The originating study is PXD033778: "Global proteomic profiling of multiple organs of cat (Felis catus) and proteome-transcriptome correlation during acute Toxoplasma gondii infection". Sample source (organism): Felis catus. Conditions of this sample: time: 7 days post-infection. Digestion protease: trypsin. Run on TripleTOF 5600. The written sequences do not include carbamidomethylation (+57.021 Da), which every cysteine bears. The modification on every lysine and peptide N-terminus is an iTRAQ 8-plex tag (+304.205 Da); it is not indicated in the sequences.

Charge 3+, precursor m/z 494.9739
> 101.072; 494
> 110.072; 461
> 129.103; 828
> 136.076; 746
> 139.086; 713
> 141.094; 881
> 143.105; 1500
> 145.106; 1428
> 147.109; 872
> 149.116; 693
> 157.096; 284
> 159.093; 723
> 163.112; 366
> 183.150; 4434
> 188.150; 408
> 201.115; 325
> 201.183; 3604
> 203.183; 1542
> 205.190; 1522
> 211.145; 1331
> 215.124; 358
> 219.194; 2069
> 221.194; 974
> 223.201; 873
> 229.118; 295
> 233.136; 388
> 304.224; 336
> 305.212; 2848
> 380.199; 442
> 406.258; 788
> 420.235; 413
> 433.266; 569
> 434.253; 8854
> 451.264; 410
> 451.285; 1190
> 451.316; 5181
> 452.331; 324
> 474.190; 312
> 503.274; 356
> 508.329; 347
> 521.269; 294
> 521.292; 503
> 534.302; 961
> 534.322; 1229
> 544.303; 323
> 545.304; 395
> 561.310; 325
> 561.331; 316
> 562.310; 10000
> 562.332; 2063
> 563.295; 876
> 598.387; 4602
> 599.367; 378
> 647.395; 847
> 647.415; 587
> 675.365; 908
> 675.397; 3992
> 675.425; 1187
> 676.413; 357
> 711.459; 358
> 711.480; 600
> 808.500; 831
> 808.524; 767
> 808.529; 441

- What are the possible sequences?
  #1 EQLPIFK	confident, 99%

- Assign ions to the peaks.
  immonium Q at 101.07, internal LP-CO at 183.15, internal LP at 211.15, whole tag at 305.21, a1 at 406.26, b1 at 434.25, y1 at 451.32, a2 at 534.32, b2-H2O at 544.30, b2 at 562.31, y2 at 598.39, a3 at 647.40, b3 at 675.40, y3 at 711.48, y4 at 808.52